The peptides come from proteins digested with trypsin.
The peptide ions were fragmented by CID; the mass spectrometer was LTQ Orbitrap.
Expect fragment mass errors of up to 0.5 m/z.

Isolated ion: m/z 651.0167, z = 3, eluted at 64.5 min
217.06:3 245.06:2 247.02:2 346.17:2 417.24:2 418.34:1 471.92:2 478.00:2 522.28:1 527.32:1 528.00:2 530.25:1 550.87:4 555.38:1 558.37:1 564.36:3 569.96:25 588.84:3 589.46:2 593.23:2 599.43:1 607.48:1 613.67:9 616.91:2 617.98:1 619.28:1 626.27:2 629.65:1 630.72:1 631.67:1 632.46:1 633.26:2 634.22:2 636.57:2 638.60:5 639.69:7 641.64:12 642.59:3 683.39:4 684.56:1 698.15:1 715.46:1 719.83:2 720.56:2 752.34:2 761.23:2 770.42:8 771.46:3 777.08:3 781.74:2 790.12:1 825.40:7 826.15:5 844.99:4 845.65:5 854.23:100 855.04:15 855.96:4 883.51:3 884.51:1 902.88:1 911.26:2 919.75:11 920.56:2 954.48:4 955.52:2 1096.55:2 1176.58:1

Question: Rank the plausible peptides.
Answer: IMGPNYVPGEKKDLYVK
Certainty: very high

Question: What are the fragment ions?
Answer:
ion	m/z
y15++	854.23
y15+++	569.96
y16++	919.75
y16+++	613.67
y14++	825.40
y11++	638.60
y14+++	550.87
y10++	588.84
y13++	777.08
a2	217.06
b2	245.06

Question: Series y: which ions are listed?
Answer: y10, y11, y13, y14, y15 and y16.

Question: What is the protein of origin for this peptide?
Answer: Pre-tRNA nuclear export protein (KIW84_061329, A0A9D4W256, Pisum sativum), residues 411 to 427 (not unique: other genes encoding it, 1).

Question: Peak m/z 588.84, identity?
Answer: The identity of the m/z 588.84 peak is y10++: the last 10 residues (PGEKKDLYVK), charge 2+.

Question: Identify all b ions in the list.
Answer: b2.